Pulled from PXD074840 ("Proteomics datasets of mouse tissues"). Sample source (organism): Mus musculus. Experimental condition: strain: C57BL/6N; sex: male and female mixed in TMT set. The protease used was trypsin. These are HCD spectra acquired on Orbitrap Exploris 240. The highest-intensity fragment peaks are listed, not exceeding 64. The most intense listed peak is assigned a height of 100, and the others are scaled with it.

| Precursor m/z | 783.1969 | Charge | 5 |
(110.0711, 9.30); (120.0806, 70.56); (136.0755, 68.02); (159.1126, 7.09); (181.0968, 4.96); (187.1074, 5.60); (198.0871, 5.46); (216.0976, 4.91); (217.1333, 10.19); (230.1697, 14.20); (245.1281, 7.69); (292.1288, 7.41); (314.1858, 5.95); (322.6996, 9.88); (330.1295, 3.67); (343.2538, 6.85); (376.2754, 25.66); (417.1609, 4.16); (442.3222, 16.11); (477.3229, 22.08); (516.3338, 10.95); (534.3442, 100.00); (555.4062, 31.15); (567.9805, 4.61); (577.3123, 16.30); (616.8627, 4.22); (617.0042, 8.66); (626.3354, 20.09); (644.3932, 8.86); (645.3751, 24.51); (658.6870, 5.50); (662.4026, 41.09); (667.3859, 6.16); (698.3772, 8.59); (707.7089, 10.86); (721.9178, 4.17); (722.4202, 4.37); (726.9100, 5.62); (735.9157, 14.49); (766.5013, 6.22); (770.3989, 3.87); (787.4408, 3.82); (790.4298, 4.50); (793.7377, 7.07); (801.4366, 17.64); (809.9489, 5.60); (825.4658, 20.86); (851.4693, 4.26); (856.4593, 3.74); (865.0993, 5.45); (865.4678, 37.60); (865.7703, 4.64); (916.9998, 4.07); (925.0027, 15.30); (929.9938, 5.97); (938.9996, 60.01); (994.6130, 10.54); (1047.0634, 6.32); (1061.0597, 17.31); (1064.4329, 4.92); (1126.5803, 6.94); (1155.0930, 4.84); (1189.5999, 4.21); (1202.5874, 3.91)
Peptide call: [+229.1629]-LVLPGGIDTHTHMQFPFMGSQSVDDFYQGTK[+229.1629]
Est. probability: 99%
PTMs: a TMT 6/10/11-plex tag on the N-terminus and a TMT 6/10/11-plex tag on K31; Molecular formula: C171[13C]8H269N41[15N]2O51S2; Error: +1.4 ppm; Taxon: Mus musculus; Order not shown by the fragments: P4-G6, I7-D8, T9-H10, S20-V23, D24-F26
Identified fragments:
immonium H: 110.0711
immonium F: 120.0806
immonium Y: 136.0755
int SV-CO: 159.1126
int SV: 187.1074
int SQ-H2O: 198.0871
int SQ: 216.0976
int FP-CO: 217.1333
whole tag: 230.1697
int FP: 245.1281
int YQ: 292.1288
y4-H2O++: 322.6996
int VDD: 330.1295
b1: 343.2538
y1: 376.2754
int SVDD: 417.1609
b2: 442.3222
y2: 477.3229
y3-H2O: 516.3338
y3: 534.3442
b3: 555.4062
b14+++: 577.3123
b10++: 616.8627
b15+++: 626.3354
y4-H2O: 644.3932
y4-NH3: 645.3751
b16+++: 658.6870
y4: 662.4026
b11++: 667.3859
b17+++: 707.7089
b12-H2O++: 726.9100
b12++: 735.9157
b6: 766.5013
b19+++: 770.3989
b13++: 801.4366
y5: 825.4658
b14-H2O++: 856.4593
b14++: 865.4678
b15-H2O++: 929.9938
b15++: 938.9996
b8: 994.6130
b17++: 1061.0597
b18++: 1126.5803
b19++: 1155.0930
b20-H2O++: 1189.5999
y8: 1202.5874